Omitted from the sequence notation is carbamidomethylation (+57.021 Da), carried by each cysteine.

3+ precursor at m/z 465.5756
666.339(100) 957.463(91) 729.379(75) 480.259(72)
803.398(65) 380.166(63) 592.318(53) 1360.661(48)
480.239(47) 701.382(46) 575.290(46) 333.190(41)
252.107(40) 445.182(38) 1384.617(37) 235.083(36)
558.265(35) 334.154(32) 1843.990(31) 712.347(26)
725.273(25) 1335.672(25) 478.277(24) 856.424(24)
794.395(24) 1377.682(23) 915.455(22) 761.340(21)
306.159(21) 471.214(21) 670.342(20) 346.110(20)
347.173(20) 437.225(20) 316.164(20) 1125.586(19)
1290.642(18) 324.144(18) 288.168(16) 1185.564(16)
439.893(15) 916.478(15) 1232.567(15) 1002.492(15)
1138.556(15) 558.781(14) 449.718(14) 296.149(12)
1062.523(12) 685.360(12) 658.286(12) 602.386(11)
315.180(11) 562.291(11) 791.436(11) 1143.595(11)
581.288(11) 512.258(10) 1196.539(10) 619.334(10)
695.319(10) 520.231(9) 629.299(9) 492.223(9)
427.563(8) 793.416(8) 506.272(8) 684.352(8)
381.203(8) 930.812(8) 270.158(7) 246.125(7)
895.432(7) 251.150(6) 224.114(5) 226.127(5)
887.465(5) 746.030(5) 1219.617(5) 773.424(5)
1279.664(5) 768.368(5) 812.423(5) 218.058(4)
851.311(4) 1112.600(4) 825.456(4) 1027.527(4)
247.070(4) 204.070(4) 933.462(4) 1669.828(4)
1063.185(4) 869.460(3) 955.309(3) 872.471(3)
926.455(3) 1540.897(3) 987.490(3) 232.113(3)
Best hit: NHQVIHWFWK 99%
PTMs: none
Chemical formula: C69H91N19O13
Error: +0.4 ppm
Share of listed intensity explained: 45%
Taxon: Mus musculus
Measured neutral mass: 1393.705 Da
Peptide ends: one end was not made by the enzyme
Order not fixed by the main ion series: W9-K10
Ions assigned:
ion	m/z
y2+	333.190
y3+	480.259
y4+	666.339
y5+	803.398
y6+	916.478
y8+	1143.595
y9+++	427.563
b2+	252.107
b3+	380.166
b5+	592.318
b6+	729.379
b7+	915.455
b8+	1062.523
y2-H2O+	315.180
y2-NH3+	316.164
b2-NH3+	235.083
b5-NH3+	575.290
b6-NH3+	712.347
b7-NH3++	449.718
a2+	224.114
a6+	701.382
a7+	887.465
int(IHW)	437.225
int(HWF)	471.214
int(HQVI)	478.277
int(WFW)	520.231

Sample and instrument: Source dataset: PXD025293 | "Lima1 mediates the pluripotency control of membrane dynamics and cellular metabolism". This one is from Mus musculus. Experimental condition: treatment: proximity-dependent biotinylation of Lima1 interactors; extract: anti-biotin antibody enrichment of biotinylated peptides. Protein cleavage by trypsin. The measurements were made on timsTOF Pro. Fragment peaks have been charge-reduced to 1+ wherever their charge could be determined.